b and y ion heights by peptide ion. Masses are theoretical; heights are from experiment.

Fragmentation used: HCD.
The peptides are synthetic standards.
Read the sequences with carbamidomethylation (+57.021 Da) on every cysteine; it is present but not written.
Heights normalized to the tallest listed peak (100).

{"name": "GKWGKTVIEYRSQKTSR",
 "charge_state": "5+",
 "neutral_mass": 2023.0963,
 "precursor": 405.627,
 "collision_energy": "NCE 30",
 "peakList": [[175.119,16,"y(1)+"],[182.103,7,"y(3)++"],[186.124,42,"b(2)+"],[215.116,1,"b(4)++"],[246.150,2,"y(4)++"],[262.151,44,"y(2)+"],[279.163,3,"b(5)++"],[288.167,1,"y(7)+++"],[329.687,5,"b(6)++"],[342.521,39,"y(8)+++"],[353.696,2,"y(6)++"],[363.199,70,"y(3)+"],[372.203,25,"b(3)+"],[379.221,9,"b(7)++"],[385.535,6,"y(9)+++"],[423.230,42,"y(10)+++"],[429.224,12,"b(4)+"],[431.746,6,"y(7)++"],[435.763,4,"b(8)++"],[440.247,2,"b(11)+++"],[456.253,25,"y(11)+++"],[469.258,2,"b(12)+++"],[489.935,5,"y(12)+++"],[491.294,7,"y(4)+"],[511.944,2,"b(13)+++"],[513.278,58,"y(8)++"],[532.634,1,"y(13)+++"],[551.641,4,"y(14)+++"],[554.642,1,"b(14)+++"],[557.319,12,"b(5)+"],[577.799,100,"y(9)++"],[617.336,2,"b(16)+++"],[619.352,2,"y(5)+"],[634.341,72,"y(10)++"],[658.367,2,"b(6)+"],[683.875,9,"y(11)++"],[706.384,2,"y(6)+"],[734.399,11,"y(12)++"]]}

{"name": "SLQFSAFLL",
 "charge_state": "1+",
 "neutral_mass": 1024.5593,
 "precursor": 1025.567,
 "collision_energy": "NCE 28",
 "peakList": [[201.123,27,"b(2)+"],[245.186,16,"y(2)+"],[329.182,100,"b(3)+"],[476.250,52,"b(4)+"],[563.282,25,"b(5)+"],[634.320,59,"b(6)+"],[697.392,9,"y(6)+"],[781.388,57,"b(7)+"]]}

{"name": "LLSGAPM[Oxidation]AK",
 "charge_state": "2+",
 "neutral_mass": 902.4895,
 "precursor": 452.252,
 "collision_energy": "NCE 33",
 "peakList": [[147.113,17,"y(1)+"],[218.150,2,"y(2)+"],[227.175,31,"b(2)+"],[314.207,1,"b(3)+"],[339.168,2,"y(7)++"],[365.185,3,"y(3)+"],[395.710,3,"y(8)++"],[462.238,44,"y(4)+"],[533.275,7,"y(5)+"],[590.297,18,"y(6)+"],[677.329,100,"y(7)+"],[790.413,10,"y(8)+"]]}